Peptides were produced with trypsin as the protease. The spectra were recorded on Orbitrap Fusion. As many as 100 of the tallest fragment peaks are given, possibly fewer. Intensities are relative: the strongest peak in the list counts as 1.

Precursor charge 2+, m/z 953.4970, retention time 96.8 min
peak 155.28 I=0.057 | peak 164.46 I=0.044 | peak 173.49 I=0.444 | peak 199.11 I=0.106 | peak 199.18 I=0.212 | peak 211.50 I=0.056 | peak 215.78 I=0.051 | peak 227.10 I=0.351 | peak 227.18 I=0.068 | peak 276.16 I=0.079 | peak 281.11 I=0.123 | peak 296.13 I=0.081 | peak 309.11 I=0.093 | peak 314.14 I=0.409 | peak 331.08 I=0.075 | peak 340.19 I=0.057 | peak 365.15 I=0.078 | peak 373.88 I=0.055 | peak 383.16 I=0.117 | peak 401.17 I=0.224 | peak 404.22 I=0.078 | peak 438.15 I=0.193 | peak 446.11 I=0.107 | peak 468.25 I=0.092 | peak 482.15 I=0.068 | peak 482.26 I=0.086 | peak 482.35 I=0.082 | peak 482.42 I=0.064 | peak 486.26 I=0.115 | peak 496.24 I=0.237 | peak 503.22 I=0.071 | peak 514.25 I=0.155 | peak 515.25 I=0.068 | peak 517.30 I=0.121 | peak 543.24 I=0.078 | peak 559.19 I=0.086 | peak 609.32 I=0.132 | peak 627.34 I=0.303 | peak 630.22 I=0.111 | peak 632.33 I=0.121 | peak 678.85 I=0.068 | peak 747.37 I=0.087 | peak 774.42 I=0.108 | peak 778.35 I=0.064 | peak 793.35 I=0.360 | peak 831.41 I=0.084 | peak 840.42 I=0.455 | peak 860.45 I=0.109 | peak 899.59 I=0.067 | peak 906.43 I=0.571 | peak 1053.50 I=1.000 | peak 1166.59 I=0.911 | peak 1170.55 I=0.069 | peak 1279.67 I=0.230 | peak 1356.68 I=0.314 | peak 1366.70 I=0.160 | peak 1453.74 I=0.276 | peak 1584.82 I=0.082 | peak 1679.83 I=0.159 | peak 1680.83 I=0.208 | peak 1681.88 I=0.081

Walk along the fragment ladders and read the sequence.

From precursor m/z 953.4970 and charge 2+, the neutral mass comes to 1904.979 Da.

y fragments, read from the C-terminus, starting with one water and one proton (19.018):
y2 276.16: +257.14 = maybe E + K, or R + T; order not shown
y3 404.22: +128.06 = Q
y4 517.30: +113.08 = L/I
y5 632.33: +115.03 = D
y6 793.35: +161.02 = C(+58.01)
y7 906.43: +113.08 = L/I
y8 1053.50: +147.07 = F
y9 1166.59: +113.09 = L/I
y10 1279.67: +113.08 = L/I
y11 1366.70: +87.03 = S
y12 1453.74: +87.04 = S
y14 1679.83: +226.09 = maybe E + P; order not shown
The gap from the last y ion to the whole peptide (MH+) is 226.16, which corresponds to perhaps L/I + L/I

b ions read from the N-terminal end; the starting point is a proton (1.007):
b2 227.18: +226.17 = perhaps L/I + L/I
b(n) 627.34: +400.16 = a gap of unknown composition

These steps get as far as [226.17][226.09]SSLLFLC[+58.0055]DLQ[257.14], leaving the gaps open. Each L may be isoleucine.

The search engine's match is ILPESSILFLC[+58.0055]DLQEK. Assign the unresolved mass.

IL weighs 226.168, for the gap of 226.17.
PE weighs 226.095, for the gap of 226.09.
EK weighs 257.138, for the gap of 257.14.
Total: 1904.981 Da calculated, 1904.979 Da from the precursor.

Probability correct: 0.99
Matched peaks:
276.16 → y_2 +EK
404.22 → y_3 +Q
517.30 → y_4 +L
632.33 → y_5 +D
793.35 → y_6 +C[+58.0055]
906.43 → y_7 +L
1053.50 → y_8 +F
1166.59 → y_9 +L
1279.67 → y_10 +I
1366.70 → y_11 +S
1453.74 → y_12 +S
1679.83 → y_14 +PE
840.42 → y_14++
227.18 → b_2 +IL
627.34 → b_6
609.32 → b_6-H2O
199.18 → a_2
199.11 → internal PE-CO
227.10 → internal PE
296.13 → internal PES-H2O
314.14 → internal PES
401.17 → internal PESS
503.22 → internal LC[+58.0055]DL
514.25 → internal PESSI
1680.83 → y_14 13C